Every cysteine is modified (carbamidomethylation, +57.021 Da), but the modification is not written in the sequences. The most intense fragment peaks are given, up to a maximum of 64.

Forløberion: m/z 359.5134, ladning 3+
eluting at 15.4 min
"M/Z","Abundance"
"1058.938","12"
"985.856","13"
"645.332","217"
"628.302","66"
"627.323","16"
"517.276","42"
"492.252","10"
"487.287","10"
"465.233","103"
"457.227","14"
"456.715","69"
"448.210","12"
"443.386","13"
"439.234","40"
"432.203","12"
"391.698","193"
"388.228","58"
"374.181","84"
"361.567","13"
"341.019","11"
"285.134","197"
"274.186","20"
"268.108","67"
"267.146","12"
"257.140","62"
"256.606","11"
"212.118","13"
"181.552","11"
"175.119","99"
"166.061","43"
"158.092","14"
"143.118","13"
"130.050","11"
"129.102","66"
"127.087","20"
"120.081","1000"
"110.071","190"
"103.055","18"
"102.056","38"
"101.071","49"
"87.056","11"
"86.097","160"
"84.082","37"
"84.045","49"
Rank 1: FFHQENVR
Est. probability: 99%
Modifications: none; Bond coverage: 7 of 7; Protein: Large subunit GTPase 1 homolog (LSG1, Q9H089); Species: Homo sapiens; Precursor neutral mass: 1075.518 Da; Order taken from the database: none
Fragment assignments: 120.081 = Imm-F, 645.332 = y5, 285.134 = internal FH, 391.698 = y6^2+, 110.071 = Imm-H, 465.233 = y7^2+, 175.119 = y1, 456.715 = y7-NH3^2+, 628.302 = y5-NH3, 257.140 = internal FH-CO, 388.228 = y3, 101.071 = Imm-Q, 84.045 = Imm-E-H2O, 517.276 = y4, 102.056 = Imm-E, 274.186 = y2, 627.323 = y5-H2O, 158.092 = y1-NH3, 267.146 = a2, 432.203 = b3, 87.056 = Imm-N

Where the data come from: The origin of the sample is Homo sapiens. The method of fragmentation was HCD.